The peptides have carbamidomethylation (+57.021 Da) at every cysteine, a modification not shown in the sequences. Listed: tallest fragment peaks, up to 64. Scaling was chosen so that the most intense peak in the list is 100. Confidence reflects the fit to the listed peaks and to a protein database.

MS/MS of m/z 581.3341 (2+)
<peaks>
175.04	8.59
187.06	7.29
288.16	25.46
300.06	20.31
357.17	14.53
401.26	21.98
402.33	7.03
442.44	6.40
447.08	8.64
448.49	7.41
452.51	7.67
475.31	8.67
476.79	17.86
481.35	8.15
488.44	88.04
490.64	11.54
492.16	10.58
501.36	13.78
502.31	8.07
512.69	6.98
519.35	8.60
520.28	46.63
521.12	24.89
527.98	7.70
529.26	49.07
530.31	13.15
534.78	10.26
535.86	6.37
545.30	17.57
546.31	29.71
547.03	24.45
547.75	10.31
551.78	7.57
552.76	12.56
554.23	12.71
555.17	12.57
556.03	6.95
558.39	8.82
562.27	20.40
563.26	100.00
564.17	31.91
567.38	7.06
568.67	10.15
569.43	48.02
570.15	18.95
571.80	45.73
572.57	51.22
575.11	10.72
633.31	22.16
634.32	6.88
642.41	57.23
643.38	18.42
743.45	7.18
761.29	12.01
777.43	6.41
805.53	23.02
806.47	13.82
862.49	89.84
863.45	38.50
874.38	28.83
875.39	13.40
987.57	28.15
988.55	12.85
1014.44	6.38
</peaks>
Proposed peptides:
1) DALGYLQLLR: 99%
Elemental formula: C53H88N14O15
Monoisotopic mass: 1160.6554 Da
Mass error: -1.5 ppm
Matched intensity: 54%
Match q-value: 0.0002
Source protein: Non-specific serine/threonine protein kinase (CHLRE_02g088750v5, A0A2K3E138)
Position in protein: 736-745
Protein's organism: Chlamydomonas reinhardtii
Precursor neutral mass: 1160.654 Da
Residues the ladder does not order: D1-A2
Fragment annotation:
mz,ion
862.49,y7
488.44,y8++
642.41,y5
572.57,precursor-H2O++
529.26,y4
520.28,b5
863.45,y7 M+1
874.38,b8
987.57,b9
288.16,y2
805.53,y6
633.31,b6
401.26,y3
300.06,b3
643.38,y5 M+1
357.17,b4
806.47,y6 M+1
875.39,b8 M+1
530.31,y4 M+1
988.55,b9 M+1
761.29,b7
175.04,y1
187.06,b2
743.45,b7-H2O
402.33,y3 M+1
634.32,b6 M+1

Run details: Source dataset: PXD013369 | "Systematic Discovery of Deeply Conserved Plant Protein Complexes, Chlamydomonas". Taxon: Chlamydomonas reinhardtii. The sample: run type: fraction series; strain: UTEX 2337 (cell wall-less); material: whole cells; extract: nuclear extract (CelLytic PN kit); method: size exclusion fractionation (BioSep-SEC-s4000), Orbitrap Fusion; fraction: 14. Enzyme used for proteolysis: trypsin. Expect fragment mass errors of up to 0.5 m/z.